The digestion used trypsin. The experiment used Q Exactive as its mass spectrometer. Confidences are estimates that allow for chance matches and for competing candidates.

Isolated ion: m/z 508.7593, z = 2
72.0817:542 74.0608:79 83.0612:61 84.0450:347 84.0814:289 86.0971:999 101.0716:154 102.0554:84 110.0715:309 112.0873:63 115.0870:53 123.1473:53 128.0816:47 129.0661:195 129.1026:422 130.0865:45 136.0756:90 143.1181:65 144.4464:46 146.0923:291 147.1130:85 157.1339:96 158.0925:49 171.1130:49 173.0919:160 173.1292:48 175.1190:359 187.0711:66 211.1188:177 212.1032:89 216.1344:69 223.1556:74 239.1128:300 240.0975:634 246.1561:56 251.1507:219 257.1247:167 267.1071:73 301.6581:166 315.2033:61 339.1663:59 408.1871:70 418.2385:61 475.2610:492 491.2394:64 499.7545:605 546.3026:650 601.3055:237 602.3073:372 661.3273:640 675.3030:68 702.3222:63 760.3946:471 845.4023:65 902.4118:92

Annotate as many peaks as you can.
imm(V): 72.08
imm(T): 74.06
imm(Q-NH3): 84.05
a(1)+: 101.07
imm(R-NH3): 112.09
int AG: 129.07
y(1)-NH3+: 158.09
int AT: 173.09
y(1)+: 175.12
int DA: 187.07
b(2)-H2O+: 239.11
b(2)-NH3+: 240.10
y(2)+: 246.16
b(2)+: 257.12
b(3)-NH3+: 339.17
y(4)+: 418.24
y(5)+: 475.26
parent-H2O++: 499.75
y(6)+: 546.30
y(7)+: 661.33
y(8)+: 760.39

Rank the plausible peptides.
QQVDAGATAR - firm, 99%